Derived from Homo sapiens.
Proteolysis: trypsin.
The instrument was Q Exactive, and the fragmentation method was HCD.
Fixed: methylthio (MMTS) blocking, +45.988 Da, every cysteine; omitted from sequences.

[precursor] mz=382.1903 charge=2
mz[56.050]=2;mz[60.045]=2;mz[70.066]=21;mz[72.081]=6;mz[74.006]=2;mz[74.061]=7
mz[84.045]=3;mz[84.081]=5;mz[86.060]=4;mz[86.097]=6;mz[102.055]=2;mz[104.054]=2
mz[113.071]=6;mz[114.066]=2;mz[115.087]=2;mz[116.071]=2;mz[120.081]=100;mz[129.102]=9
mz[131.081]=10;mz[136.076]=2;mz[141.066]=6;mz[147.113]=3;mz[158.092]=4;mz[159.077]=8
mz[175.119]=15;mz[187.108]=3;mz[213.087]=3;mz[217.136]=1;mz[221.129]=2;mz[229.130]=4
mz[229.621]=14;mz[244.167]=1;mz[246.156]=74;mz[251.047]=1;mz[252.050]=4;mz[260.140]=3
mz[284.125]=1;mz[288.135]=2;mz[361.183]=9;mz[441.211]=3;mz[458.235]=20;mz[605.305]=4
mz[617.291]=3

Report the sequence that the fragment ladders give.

Precursor at m/z 382.1903 and 2+, hence neutral mass 762.366 Da.

The y series goes from the C-terminus, and its starting value is water plus a proton (19.018):
y1 175.119: +156.101 = R
y2 246.156: +71.037 = A
y3 361.183: +115.027 = D
y4 458.235: +97.052 = P
y5 605.305: +147.070 = F
The gap from the last y ion to the whole peptide (MH+) is 158.07, which corresponds to a gap, perhaps A + S, or G + T

These singly charged ions give only part of the sequence: [158.07]FPDAR.

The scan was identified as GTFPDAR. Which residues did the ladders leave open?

158.07 Da is GT, whose residues add up to 158.069.
Total: 762.366 Da calculated, 762.366 Da from the precursor.

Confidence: 0.99
Fragment matches: 120.081 [F immonium], 246.156 [y2], 70.066 [P immonium], 458.235 [y4], 175.119 [y1], 229.621 [y4^2], 131.081 [a2], 361.183 [y3], 159.077 [b2], 74.061 [T immonium], 141.066 [b2-18], 605.305 [y5], 158.092 [y1-17], 229.130 [y2-17], 213.087 [internal PD], 441.211 [y4-17], 288.135 [b3-18], 284.125 [internal PDA]